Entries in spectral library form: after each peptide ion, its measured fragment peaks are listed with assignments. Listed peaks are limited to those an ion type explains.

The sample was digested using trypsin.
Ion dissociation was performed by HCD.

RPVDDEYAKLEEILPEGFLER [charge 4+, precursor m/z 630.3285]
120.081 85 imm F
136.076 50 imm Y
175.119 41 y1
197.129 8 internal PV
199.108 20 internal PE-CO
199.180 17 internal IL-CO
200.141 14 internal AK
207.113 6 internal YA-CO
215.139 17 internal LE-CO
227.103 16 internal PE
227.177 8 internal IL
235.108 7 internal YA
243.135 17 internal LE
259.094 7 internal EE
372.180 12 internal LEE
424.219 54 y7++
468.259 8 b4
583.288 12 b5
585.303 14 b10-H2O++
594.304 17 b10++
621.337 50 y5
658.831 11 b11++
712.329 12 b6
714.355 7 b12-H2O++
723.349 22 b12++
732.376 7 y6-H2O
750.380 34 y6
771.387 6 b13-NH3++
779.899 18 b13++
830.412 7 y7-NH3
847.434 100 y7
875.394 12 b7
946.425 44 b8
1074.527 10 b9
1075.535 11 b9 13C
Estimated probability: 0.99

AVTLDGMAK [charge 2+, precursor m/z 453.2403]
129.103 15 y1-H2O
130.087 6 y1-NH3
143.118 100 a2
147.113 14 y1
171.113 27 b2
187.145 19 internal TL-CO
189.070 2 internal GM
197.130 2 internal TL-H2O
200.139 4 y2-H2O
201.124 4 y2-NH3
215.140 6 internal TL
218.150 16 y2
254.150 3 b3-H2O
260.108 2 internal GMA
272.162 3 b3
286.141 3 internal LDG
304.097 7 internal DGM
349.192 4 y3
375.134 4 internal DGMA
387.191 4 internal TLDG
406.213 21 y4
521.240 25 y5
634.326 12 y6
717.357 3 y7-H2O
735.372 36 y7
Estimated probability: 0.99

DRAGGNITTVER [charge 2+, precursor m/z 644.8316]
175.119 60 y1
255.110 32 b2-NH3
272.138 6 b2
287.138 7 y2-NH3
304.163 7 y2
504.276 8 y4
571.266 8 b6
578.807 10 y11-NH3++
587.323 100 y11++
605.326 15 y5
635.828 12 p-H2O++
636.329 21 p-NH3++
656.353 8 a7
684.346 9 b7
785.387 8 b8
886.448 11 b9
889.479 8 y8
946.492 23 y9
1017.531 23 y10
1086.552 13 a11
1114.545 14 b11
Estimated probability: 0.99

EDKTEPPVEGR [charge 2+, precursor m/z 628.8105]
158.092 3 y1-NH3
175.120 11 y1
232.140 10 y2
244.130 5 internal DK
279.157 2 y5++
327.683 7 y6++
355.163 6 b3-H2O
373.174 3 b3
456.207 10 b4-H2O
460.255 2 y4
474.222 8 b4
498.256 5 y9-NH3++
506.775 4 y9++
557.308 11 y5
585.256 7 b5-H2O
603.265 6 b5
619.808 6 p-H2O++
637.331 7 y6-NH3
654.358 100 y6
765.389 5 y7-H2O
783.402 18 y7
866.433 3 y8-H2O
884.446 28 y8
Estimated probability: 0.99